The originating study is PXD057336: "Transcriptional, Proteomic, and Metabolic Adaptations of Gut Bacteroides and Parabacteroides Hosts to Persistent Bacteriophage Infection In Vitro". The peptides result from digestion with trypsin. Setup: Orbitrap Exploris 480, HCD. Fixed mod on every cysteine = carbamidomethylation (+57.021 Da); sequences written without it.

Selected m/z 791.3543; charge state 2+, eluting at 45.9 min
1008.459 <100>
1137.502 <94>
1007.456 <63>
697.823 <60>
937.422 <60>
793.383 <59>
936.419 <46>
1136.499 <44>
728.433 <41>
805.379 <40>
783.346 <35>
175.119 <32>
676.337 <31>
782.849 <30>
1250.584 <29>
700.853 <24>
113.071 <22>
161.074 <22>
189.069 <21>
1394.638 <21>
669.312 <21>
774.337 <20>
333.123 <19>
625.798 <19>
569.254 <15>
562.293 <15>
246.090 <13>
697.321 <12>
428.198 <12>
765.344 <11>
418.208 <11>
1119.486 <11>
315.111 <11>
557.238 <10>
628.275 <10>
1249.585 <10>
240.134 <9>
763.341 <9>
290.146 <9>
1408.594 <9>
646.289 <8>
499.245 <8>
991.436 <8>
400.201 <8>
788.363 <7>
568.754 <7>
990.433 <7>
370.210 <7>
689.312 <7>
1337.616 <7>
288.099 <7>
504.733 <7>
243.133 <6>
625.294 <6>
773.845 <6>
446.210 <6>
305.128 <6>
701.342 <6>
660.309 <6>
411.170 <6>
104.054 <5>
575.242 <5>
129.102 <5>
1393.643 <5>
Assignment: GMGSLEAMENGSKDR (very strong, 99%)
Mods: none; Precursor error: +1.1 ppm; Bond coverage: 11 of 14; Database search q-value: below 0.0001
Assignments: 175.119 is y1 | 290.146 is y2 | 562.293 is y5 | 676.337 is y6 | 805.379 is y7 | 936.419 is y8 | 1007.456 is y9 | 1136.499 is y10 | 568.754 is y10++ | 1249.585 is y11 | 625.294 is y11++ | 1393.643 is y13 | 697.321 is y13++ | 189.069 is b2 | 246.090 is b3 | 333.123 is b4 | 446.210 is b5 | 646.289 is b7 | 990.433 is y9-NH3 | 315.111 is b4-H2O | 428.198 is b5-H2O | 557.238 is b6-H2O | 628.275 is b7-H2O | 161.074 is a2 | 305.128 is a4 | 418.208 is a5 | 243.133 is internal LE | 104.054 is immonium M | 991.436 is y9-NH3 iso1